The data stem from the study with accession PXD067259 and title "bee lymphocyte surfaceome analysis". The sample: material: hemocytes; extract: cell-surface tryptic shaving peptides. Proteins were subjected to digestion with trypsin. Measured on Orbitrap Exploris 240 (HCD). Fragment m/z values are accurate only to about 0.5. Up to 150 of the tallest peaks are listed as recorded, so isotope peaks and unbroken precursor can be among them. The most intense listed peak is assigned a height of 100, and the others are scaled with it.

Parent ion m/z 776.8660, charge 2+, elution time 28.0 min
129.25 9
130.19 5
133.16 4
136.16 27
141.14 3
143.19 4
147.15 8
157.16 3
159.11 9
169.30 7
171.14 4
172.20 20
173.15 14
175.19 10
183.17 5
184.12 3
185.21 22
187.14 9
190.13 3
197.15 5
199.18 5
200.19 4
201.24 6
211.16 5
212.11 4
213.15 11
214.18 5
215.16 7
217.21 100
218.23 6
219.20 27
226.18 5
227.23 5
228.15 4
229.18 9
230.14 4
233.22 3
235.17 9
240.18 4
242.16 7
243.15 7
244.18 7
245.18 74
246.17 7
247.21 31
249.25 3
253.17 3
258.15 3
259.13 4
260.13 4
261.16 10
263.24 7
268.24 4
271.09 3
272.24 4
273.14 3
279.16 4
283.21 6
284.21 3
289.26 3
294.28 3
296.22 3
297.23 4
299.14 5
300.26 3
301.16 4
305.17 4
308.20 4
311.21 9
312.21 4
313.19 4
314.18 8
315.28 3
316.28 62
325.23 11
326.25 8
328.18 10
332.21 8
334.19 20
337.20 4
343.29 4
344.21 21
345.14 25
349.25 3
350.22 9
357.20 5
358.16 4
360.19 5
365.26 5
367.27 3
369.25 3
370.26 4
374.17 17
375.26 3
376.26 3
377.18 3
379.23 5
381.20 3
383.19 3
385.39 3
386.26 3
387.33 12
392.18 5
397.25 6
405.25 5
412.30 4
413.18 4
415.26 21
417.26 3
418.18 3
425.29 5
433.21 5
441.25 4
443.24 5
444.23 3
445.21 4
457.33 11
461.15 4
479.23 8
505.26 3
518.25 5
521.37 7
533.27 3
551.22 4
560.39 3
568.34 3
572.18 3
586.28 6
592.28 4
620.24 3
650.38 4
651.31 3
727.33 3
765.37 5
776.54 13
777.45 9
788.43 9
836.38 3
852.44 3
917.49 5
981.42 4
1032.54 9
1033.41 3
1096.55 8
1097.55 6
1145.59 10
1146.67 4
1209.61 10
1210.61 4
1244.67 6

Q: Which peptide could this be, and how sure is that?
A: MLVLDESDEM[+15.9949]LNK
Match confidence: 99%

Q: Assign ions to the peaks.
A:
* 147.15 = y1 +K
* 261.16 = y2 +N
* 521.37 = y4 +M[+15.9949]L
* 650.38 = y5 +E
* 765.37 = y6 +D
* 852.44 = y7 +S
* 981.42 = y8 +E
* 1096.55 = y9 +D
* 1209.61 = y10 +L
* 245.18 = b2 +ML
* 344.21 = b3 +V
* 457.33 = b4 +L
* 788.43 = b7 +DES
* 1032.54 = b9 +DE
* 357.20 = y3-NH3
* 217.21 = a2
* 316.28 = a3
* 374.17 = y3 or y6-H2O^2
* 1033.41 = b9+i
* 1097.55 = y9+i
* 1210.61 = y10+i

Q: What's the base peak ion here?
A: m/z 217.21 is due to a2, that is, the first 2 residues (ML), charge 1+, minus CO.

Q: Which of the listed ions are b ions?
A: b2, b3, b4, b7 and b9.